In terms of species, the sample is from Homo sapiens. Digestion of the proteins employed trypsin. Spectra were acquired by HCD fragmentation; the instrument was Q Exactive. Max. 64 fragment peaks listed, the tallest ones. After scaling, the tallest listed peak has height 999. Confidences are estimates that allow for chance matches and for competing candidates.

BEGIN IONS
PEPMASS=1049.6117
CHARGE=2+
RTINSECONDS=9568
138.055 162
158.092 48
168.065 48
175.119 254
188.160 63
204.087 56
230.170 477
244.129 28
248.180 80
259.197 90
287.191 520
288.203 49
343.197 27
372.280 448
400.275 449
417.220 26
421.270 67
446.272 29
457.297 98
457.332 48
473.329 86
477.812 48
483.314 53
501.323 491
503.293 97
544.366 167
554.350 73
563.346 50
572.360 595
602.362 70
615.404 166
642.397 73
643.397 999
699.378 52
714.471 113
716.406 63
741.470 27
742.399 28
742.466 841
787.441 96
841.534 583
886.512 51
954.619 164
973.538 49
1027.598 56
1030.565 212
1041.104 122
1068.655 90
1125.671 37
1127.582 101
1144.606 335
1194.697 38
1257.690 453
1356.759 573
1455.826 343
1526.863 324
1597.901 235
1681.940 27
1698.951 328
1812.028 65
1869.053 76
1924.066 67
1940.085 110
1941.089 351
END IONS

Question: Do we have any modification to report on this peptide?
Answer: Yes, a TMT 6/10/11-plex tag on the N-terminus.

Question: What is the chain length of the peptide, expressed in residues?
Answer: Residue count: 20.

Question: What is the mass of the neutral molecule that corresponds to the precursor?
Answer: 2097.209 Da; that is (m/z − 1.00728) times 2.

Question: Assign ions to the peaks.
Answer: y1 (175.119) | y2 (288.203) | y4 (446.272) | y5 (503.293) | y6 (602.362) | y7 (716.406) | y8 (787.441) | y9 (886.512) | y10 (973.538) | y11 (1030.565) | y12 (1144.606) | y13 (1257.690) | y14 (1356.759) | y15 (1455.826) | y16 (1526.863) | y17 (1597.901) | y18 (1698.951) | y19 (1812.028) | b1 (287.191) | b2 (400.275) | b3 (501.323) | b4 (572.360) | b5 (643.397) | b6 (742.466) | b7 (841.534) | b8 (954.619) | b9 (1068.655) | y1-NH3 (158.092) | y7-NH3 (699.378) | y12-NH3 (1127.582) | b3-H2O (483.314) | b4-H2O (554.350) | b11-H2O (1194.697) | a1 (259.197) | a2 (372.280) | a3 (473.329) | a4 (544.366) | a5 (615.404) | a6 (714.471) | parent-NH3²⁺ (1041.104) | int TAA (244.129) | int TAAV (343.197) | tag ion (230.170)

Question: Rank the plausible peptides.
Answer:
1) [TMT6plex]-GITAAVVINGSVANVGGTLR, 0.99

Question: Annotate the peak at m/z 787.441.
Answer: The ion at m/z 787.441 is y8, corresponding to the last 8 residues (ANVGGTLR), charge 1+.

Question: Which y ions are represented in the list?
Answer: y1, y2, y4, y5, y6, y7, y8, y9, y10, y11, y12, y13, y14, y15, y16, y17, y18 and y19.

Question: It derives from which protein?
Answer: Acyl-coenzyme A thioesterase 1 (ACOT1, Q86TX2), residues 247 to 266.